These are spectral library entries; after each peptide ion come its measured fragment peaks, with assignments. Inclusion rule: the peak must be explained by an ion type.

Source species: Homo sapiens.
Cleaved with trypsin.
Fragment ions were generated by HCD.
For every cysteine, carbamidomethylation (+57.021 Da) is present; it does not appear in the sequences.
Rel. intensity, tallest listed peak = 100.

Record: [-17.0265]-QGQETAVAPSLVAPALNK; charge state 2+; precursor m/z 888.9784
-----
580.236(100.0) = b6-H2O
1009.602(79.4) = y10
509.199(66.3) = b5-H2O
542.330(63.6) = y5
1080.641(51.2) = y11
297.119(40.2) = b3
598.244(36.2) = b6
613.368(31.6) = y6
697.314(24.7) = b7
1179.714(18.8) = y12
527.211(17.3) = b5
256.129(14.6) = int. APS
426.158(14.1) = b4
185.092(10.5) = int. PS
1250.754(10.0) = y13
261.156(8.2) = y2
468.280(7.4) = int. PSLVA
712.436(7.2) = y7
768.353(6.0) = b8
298.175(5.9) = int. PSL
374.240(5.5) = y3
169.097(5.2) = int. AP
525.303(4.5) = y5-NH3
258.107(4.3) = int. QE
186.087(4.3) = int. GQ
240.134(2.5) = int. APA
396.225(2.4) = int. PALN
1235.615(2.3) = b13
169.061(2.2) = b2
269.124(2.1) = a3
679.304(2.0) = b7-H2O
141.102(2.0) = int. AP-CO
-----
Match confidence: 99%

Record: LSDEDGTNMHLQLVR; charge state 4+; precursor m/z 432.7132
-----
628.413(100.0) = y5
765.471(66.4) = y6
515.329(65.8) = y4
383.239(64.2) = y6++
203.066(51.7) = int. SD
575.810(47.8) = y10-H2O++
633.323(43.4) = y11-H2O++
175.119(42.7) = y1
505.781(39.6) = y8++
387.271(36.1) = y3
110.071(30.7) = immonium H
175.071(28.9) = int. SD-CO
245.076(28.8) = int. DE
217.081(28.5) = int. DE-CO
448.759(25.6) = y7++
274.187(23.8) = y2
173.128(22.5) = a2
697.844(21.1) = y12-H2O++
497.265(18.7) = y8-NH3++
269.106(16.3) = int. MH
201.123(16.1) = b2
547.300(14.4) = y9-H2O++
896.515(11.7) = y7
445.193(11.4) = b4
298.139(10.8) = b3-H2O
332.107(10.6) = int. SDE
316.150(10.1) = b3
251.150(10.1) = int. HL
556.305(10.0) = y9++
584.815(9.7) = y10++
185.055(8.8) = int. SD-H2O
560.218(8.3) = b5
360.104(7.8) = int. DED
755.362(6.7) = y13-H2O++
314.098(6.7) = int. SDE-H2O
447.136(6.6) = int. SDED
223.155(6.4) = int. HL-CO
-----
Match confidence: 99%

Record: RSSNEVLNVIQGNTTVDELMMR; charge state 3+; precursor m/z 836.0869
-----
999.524(100.0) = b9
900.455(91.2) = b8
1266.584(73.2) = y11
500.265(69.8) = b9++
1112.608(61.7) = b10
673.328(54.7) = b6
794.355(45.8) = y6
994.470(44.5) = y8
1394.643(44.3) = y12
786.412(40.8) = b7
893.424(35.4) = y7
450.731(32.2) = b8++
1377.620(28.1) = y12-NH3
1095.514(22.6) = y9
758.417(22.3) = a7
1209.566(21.9) = y10
393.709(21.2) = b7++
1249.564(19.7) = y11-NH3
1240.669(19.7) = b11
574.258(18.9) = b5
228.134(18.7) = int. LN
679.328(18.3) = y5
971.531(17.7) = a9
437.200(17.6) = y3
1507.726(13.7) = y13
688.819(13.3) = y12-H2O++
242.150(12.5) = int. IQ
306.159(11.9) = y2
550.285(11.8) = y4
1248.571(11.6) = y11-H2O
101.072(11.5) = immonium Q
175.119(11.5) = y1
1084.612(10.5) = a10
327.203(10.4) = int. VLN
649.348(10.1) = b12++
337.167(9.9) = b6++
756.892(8.4) = b14++
1376.628(8.3) = y12-H2O
186.124(7.3) = int. NV-CO
1297.693(7.2) = b12
216.098(6.8) = int. NT
556.809(6.7) = b10++
214.119(6.4) = int. NV
-----
Match confidence: 99%

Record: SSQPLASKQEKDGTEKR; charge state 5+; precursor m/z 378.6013
-----
101.071(100.0) = immonium Q
459.576(93.2) = y12+++
688.859(61.5) = y12++
529.620(53.2) = y14+++
147.076(51.7) = a2
537.265(45.6) = y9-NH3++
303.214(45.3) = y2
102.055(44.5) = immonium E
175.119(44.2) = y1
295.666(42.8) = y5++
436.230(40.9) = y11+++ isotope
400.185(40.3) = b4
653.336(38.8) = y11++
705.352(38.6) = y6
590.328(37.5) = y5
435.896(32.3) = y11+++
536.770(32.0) = y9-H2O++
545.778(29.8) = y9++
175.071(27.0) = b2
745.400(25.1) = y13++
406.886(24.6) = y10+++
497.272(23.1) = y13+++
303.129(18.7) = b3
285.119(18.1) = b3-H2O
-----
Match confidence: 99%

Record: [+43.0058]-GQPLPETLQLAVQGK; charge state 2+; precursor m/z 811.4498
-----
1183.668(100.0) = y11
229.093(77.8) = b2
183.149(65.5) = int. PL-CO
326.146(52.4) = b3
186.087(36.9) = int. QG
592.338(36.5) = y11++
502.298(28.8) = y5
569.293(26.5) = int. PETLQ
957.573(23.6) = y9
211.144(22.1) = int. PL
682.377(20.2) = int. PETLQL
615.381(19.4) = y6
328.150(19.0) = int. PET
227.103(18.8) = int. PE
431.261(17.9) = y4
332.193(17.6) = y3
743.440(17.2) = y7
1393.804(15.9) = y13
204.134(14.6) = y2
856.525(14.5) = y8
199.108(14.0) = int. PE-CO
441.234(13.6) = int. LPET
315.167(12.7) = y3-NH3
147.113(11.5) = y1
583.334(10.8) = y11-H2O++
1086.615(10.3) = y10
201.098(9.7) = a2
314.182(8.7) = y3-H2O
310.140(8.4) = int. PET-H2O
129.102(8.3) = y1-H2O
726.414(8.0) = y7-NH3
1165.664(6.5) = y11-H2O
1166.650(6.2) = y11-NH3
298.151(5.9) = a3
242.150(5.6) = int. LQ
-----
Match confidence: 99%